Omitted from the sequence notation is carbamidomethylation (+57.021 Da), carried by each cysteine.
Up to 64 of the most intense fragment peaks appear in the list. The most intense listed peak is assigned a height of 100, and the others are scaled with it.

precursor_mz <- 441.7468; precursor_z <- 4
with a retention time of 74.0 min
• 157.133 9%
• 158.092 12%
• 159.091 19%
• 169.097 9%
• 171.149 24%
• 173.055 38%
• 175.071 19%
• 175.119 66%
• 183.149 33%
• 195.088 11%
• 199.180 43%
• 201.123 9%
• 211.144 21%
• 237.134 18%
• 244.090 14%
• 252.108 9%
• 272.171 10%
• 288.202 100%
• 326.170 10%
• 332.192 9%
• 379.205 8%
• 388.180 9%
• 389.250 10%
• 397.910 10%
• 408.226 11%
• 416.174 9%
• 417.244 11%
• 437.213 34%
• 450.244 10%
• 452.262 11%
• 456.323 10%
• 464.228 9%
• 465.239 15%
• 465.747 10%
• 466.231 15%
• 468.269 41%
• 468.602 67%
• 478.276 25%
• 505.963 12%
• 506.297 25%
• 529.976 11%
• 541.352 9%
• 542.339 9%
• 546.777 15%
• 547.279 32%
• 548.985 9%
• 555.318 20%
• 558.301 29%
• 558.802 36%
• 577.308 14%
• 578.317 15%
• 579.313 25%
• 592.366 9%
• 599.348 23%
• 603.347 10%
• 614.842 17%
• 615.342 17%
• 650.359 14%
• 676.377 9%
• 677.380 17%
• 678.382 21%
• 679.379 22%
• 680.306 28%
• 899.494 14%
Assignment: VVDGLGNPIDGKGPINAK
Reliability: fairly confident, 90%
Other candidates: none found
PTMs: none
Molecular formula: C77H130N22O25
Calculated mass: 1762.9577 Da
Explained intensity: 9%
Protein's organism: Ruegeria pomeroyi
Precursor neutral mass: 1762.958 Da
Residues whose order the peaks leave open: V1-N7, P8-I9, D10-K12, G13-I15, N16-K18
Marked peaks: 332.192: y3 | 599.348: y6 | 899.494: y9 | 450.244: y9^2 | 555.318: y11^2 | 201.123: y2-NH3 | 171.149: a2

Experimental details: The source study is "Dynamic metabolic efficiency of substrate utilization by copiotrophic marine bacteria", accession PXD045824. The study covers Alteromonas macleodii and Ruegeria pomeroyi DSS-3. Sample details: strain: DSS-3; material: cells; medium: acetate. The peptides come from proteins digested with trypsin. Measurements were performed with Orbitrap Fusion as the instrument.